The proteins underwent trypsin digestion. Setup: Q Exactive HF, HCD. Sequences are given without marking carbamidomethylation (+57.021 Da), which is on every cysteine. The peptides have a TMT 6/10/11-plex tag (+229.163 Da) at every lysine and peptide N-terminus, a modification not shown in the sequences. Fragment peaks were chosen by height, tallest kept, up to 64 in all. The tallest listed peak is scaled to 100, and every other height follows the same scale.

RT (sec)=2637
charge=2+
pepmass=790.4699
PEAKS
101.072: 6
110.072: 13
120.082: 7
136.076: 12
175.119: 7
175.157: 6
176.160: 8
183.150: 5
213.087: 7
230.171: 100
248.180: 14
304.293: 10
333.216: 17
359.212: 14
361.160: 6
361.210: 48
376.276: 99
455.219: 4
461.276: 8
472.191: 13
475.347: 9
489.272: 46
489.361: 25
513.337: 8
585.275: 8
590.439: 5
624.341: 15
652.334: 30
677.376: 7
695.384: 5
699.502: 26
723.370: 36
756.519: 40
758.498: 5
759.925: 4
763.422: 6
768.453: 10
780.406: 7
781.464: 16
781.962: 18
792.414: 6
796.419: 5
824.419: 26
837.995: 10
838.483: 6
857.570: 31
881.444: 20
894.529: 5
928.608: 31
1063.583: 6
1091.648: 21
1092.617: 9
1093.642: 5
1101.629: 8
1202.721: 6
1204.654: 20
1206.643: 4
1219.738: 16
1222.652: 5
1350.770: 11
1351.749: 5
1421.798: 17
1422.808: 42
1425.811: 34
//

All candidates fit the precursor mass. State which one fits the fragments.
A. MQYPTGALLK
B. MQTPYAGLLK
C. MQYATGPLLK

Chosen: C (MQYATGPLLK). Matched fragment ions of the b and y series: 9 for A, 7 for B and 14 for C.

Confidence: 99%
Identified fragments: 101.072: imm Q, 136.076: imm Y, 230.171: whole tag, 333.216: a1, 361.210: b1, 376.276: y1, 461.276: a2, 489.272: b2, 489.361: y2, 624.341: a3, 652.334: b3, 699.502: y4, 723.370: b4, 756.519: y5, 781.464: precursor-H2O++, 781.962: precursor-NH3++, 796.419: a5, 824.419: b5, 857.570: y6, 881.444: b6, 928.608: y7, 1202.721: y9-NH3, 1204.654: b9, 1219.738: y9